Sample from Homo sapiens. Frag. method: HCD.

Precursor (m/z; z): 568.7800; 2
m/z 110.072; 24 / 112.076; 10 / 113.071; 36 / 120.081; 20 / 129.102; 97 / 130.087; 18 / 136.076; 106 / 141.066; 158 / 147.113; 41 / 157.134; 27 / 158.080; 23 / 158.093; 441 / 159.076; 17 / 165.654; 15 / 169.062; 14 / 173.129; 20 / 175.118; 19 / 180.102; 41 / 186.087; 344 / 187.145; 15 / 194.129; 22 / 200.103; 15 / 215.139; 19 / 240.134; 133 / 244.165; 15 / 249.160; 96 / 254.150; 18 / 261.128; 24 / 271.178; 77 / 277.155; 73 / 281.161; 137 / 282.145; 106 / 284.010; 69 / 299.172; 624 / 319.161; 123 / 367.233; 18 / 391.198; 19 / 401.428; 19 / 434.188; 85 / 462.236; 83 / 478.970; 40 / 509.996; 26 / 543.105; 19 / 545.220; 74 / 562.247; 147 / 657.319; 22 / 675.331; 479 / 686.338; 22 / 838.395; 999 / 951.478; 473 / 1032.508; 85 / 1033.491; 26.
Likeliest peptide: NALYLQDGDK, probability 90%
Modified residues: none; Theoretical neutral mass: 1135.5510 Da; Error: -4.8 ppm; Bond coverage: 7 of 9; From protein: Outer dynein arm-docking complex subunit 4 (ODAD4, Q96NG3); Protein positions: 38-47; Taxon: Homo sapiens; Observed mass: 1135.545 Da; Residues whose order the peaks leave open: N1-A2, G8-D9
Assigned peaks: 147.113 -> y1; 319.161 -> y3; 434.188 -> y4; 562.247 -> y5; 675.331 -> y6; 838.395 -> y7; 951.478 -> y8; 186.087 -> b2; 299.172 -> b3; 462.236 -> b4; 129.102 -> y1-H2O; 130.087 -> y1-NH3; 545.220 -> y5-NH3; 657.319 -> y6-H2O; 169.062 -> b2-NH3; 281.161 -> b3-H2O; 282.145 -> b3-NH3; 158.093 -> a2; 271.178 -> a3; 249.160 -> internal LY-CO; 277.155 -> internal LY; 136.076 -> imm(Y)